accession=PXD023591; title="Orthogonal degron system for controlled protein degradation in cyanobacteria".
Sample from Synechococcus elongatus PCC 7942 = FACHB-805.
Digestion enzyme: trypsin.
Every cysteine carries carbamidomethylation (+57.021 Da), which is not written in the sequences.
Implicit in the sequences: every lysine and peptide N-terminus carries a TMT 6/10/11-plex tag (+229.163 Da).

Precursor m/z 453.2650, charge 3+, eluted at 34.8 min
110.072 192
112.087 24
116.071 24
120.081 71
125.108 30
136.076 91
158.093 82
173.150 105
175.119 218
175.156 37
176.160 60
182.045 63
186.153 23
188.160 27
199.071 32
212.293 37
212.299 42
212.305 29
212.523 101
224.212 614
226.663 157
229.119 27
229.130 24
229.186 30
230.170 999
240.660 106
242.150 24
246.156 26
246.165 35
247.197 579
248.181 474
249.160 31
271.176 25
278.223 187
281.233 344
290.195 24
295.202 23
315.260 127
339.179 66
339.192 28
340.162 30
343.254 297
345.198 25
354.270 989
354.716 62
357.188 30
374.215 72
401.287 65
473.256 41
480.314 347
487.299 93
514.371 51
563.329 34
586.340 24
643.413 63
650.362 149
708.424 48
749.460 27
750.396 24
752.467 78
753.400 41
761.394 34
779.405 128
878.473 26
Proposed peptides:
#1 IHVEYIQAR, firm, 99%
Elemental formula: C59[13C]4H101N16[15N]O16
Precursor mass error: +1.1 ppm
Intensity explained: 40%
Neutral mass: 1356.773 Da
Order not shown by the fragments: none
Fragment annotation:
110.072 192 H immonium
112.087 24 R-NH3 immonium
116.071 24 unassigned
120.081 71 unassigned
125.108 30 unassigned
136.076 91 Y immonium
158.093 82 y(1)-NH3
173.150 105 unassigned
175.119 218 y(1)
175.156 37 unassigned
176.160 60 unassigned
182.045 63 unassigned
186.153 23 unassigned
188.160 27 unassigned
199.071 32 unassigned
212.293 37 unassigned
212.299 42 unassigned
212.305 29 unassigned
212.523 101 unassigned
224.212 614 unassigned
226.663 157 unassigned
229.119 27 unassigned
229.130 24 y(2)-NH3
229.186 30 unassigned
230.170 999 tag ion
240.660 106 b(2)^2
242.150 24 unassigned
246.156 26 y(2)
246.165 35 unassigned
247.197 579 unassigned
248.181 474 unassigned
249.160 31 unassigned
271.176 25 unassigned
278.223 187 unassigned
281.233 344 unassigned
290.195 24 b(3)^2
295.202 23 unassigned
315.260 127 a(1)
339.179 66 unassigned
339.192 28 unassigned
340.162 30 unassigned
343.254 297 b(1)
345.198 25 unassigned
354.270 989 unassigned
354.716 62 b(4)^2
357.188 30 y(3)-NH3
374.215 72 y(3)
401.287 65 unassigned
473.256 41 unassigned
480.314 347 b(2)
487.299 93 y(4)
514.371 51 unassigned
563.329 34 unassigned
586.340 24 unassigned
643.413 63 unassigned
650.362 149 y(5)
708.424 48 b(4)
749.460 27 unassigned
750.396 24 unassigned
752.467 78 unassigned
753.400 41 unassigned
761.394 34 y(6)-H2O
779.405 128 y(6)
878.473 26 y(7)